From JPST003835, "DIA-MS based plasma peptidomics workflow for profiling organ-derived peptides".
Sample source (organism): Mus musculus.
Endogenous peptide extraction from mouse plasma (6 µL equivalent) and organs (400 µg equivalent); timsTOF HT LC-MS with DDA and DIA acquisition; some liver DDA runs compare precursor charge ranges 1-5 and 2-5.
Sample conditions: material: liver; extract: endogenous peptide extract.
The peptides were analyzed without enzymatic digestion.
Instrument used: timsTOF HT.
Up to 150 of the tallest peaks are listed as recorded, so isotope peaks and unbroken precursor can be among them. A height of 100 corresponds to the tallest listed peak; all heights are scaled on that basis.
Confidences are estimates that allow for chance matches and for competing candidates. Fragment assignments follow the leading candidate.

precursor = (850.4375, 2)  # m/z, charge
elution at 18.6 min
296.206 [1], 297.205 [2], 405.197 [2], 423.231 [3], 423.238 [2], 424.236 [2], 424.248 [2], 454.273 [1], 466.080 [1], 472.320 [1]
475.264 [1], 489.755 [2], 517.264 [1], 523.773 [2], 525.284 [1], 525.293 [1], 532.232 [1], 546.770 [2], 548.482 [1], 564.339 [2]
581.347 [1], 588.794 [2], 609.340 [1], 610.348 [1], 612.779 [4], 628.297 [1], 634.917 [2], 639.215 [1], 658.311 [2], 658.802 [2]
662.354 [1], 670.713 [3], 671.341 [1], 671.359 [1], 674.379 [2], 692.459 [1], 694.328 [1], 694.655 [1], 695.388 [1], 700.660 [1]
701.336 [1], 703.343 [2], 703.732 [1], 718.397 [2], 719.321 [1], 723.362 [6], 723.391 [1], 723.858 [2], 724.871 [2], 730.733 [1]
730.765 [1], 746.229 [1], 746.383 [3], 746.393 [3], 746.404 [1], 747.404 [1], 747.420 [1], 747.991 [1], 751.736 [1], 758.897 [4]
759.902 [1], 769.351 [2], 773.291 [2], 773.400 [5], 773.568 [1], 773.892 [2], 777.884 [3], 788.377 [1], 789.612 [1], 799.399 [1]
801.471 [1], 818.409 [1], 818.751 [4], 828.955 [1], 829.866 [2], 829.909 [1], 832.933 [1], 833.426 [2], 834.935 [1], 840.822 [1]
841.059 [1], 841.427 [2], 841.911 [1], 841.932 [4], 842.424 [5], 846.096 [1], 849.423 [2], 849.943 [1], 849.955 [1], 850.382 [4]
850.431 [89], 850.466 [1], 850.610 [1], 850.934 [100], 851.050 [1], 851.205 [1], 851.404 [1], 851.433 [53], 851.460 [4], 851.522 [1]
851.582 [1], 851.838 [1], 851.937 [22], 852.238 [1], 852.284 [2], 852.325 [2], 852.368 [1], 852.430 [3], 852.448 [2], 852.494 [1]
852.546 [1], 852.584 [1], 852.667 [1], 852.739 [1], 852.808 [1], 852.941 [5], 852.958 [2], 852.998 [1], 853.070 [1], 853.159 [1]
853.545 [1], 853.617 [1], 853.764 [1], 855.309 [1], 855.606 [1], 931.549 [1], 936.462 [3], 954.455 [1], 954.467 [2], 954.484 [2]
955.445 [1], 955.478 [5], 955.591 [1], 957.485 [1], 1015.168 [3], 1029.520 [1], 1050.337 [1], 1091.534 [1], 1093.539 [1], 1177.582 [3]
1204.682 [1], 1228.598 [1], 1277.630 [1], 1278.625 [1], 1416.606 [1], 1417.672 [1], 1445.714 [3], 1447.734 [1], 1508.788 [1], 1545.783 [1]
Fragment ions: y4 423.238, b5-H2O 454.273, b11++ 588.794, b6 609.340, b6 iso1 610.348, y12++ 658.311, y6 671.341, a7 718.397, b14++ 723.362, b14++ iso1 723.858, b7 746.393, precursor-H2O++ 841.427, precursor-NH3++ 841.932, precursor++ 850.431, precursor++ iso1 850.934, y9-H2O 936.462, y9 954.467, b10 1029.520, y10 1091.534, y11 1228.598, b12 1277.630, b12 iso1 1278.625, b14 1445.714
Peptide: VTLASHHPADFTPAVH, 99%
Chemical formula: C77H114N22O22
Monoisotopic mass: 1698.8478 Da
Error: +7.4 ppm
Backbone bonds with an ion: 8 of 15
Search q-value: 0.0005
Order taken from the database: V1-A4, P8-D10, P13-A14, V15-H16